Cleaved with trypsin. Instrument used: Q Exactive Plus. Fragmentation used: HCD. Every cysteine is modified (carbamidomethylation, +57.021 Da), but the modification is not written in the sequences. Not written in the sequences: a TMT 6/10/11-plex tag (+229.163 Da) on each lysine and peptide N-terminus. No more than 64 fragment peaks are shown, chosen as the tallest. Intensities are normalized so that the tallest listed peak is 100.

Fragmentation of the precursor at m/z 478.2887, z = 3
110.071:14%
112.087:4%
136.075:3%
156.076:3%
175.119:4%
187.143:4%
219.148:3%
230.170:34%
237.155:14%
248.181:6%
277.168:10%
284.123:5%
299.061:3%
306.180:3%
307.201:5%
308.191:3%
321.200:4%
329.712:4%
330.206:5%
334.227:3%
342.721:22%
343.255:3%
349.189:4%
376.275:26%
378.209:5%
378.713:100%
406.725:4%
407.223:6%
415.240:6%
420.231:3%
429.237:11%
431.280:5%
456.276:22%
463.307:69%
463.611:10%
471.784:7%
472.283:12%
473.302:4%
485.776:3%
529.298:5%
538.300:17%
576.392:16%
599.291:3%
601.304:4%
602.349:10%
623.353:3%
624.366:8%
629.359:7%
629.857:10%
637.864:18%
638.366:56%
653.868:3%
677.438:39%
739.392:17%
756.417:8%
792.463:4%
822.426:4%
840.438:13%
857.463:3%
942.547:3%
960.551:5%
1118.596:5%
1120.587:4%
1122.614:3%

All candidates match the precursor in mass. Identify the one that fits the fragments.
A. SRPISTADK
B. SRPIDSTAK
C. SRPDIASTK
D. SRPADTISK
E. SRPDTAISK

Candidate D: SRPADTISK. Tally of matched b and y ions: 7 for A, 5 for B, 5 for C, 15 for D and 10 for E.

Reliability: almost certain, 99%
Peak annotations:
* 112.087 = immonium R-NH3
* 230.170 = cleaved tag
* 237.155 = b(2)^2+
* 277.168 = b(3)-NH3^2+
* 284.123 = internal-PAD
* 321.200 = b(4)^2+
* 376.275 = y(1)
* 378.713 = b(5)^2+
* 420.231 = b(6)-H2O^2+
* 429.237 = b(6)^2+
* 456.276 = b(2)-NH3
* 463.307 = y(2)
* 472.283 = precursor-H2O^3+
* 473.302 = b(2)
* 485.776 = b(7)^2+
* 529.298 = b(8)^2+
* 576.392 = y(3)
* 624.366 = b(4)-NH3
* 677.438 = y(4)
* 739.392 = b(5)-NH3
* 756.417 = b(5)
* 792.463 = y(5)
* 840.438 = b(6)-NH3
* 857.463 = b(6)
* 942.547 = y(7)-H2O
* 960.551 = y(7)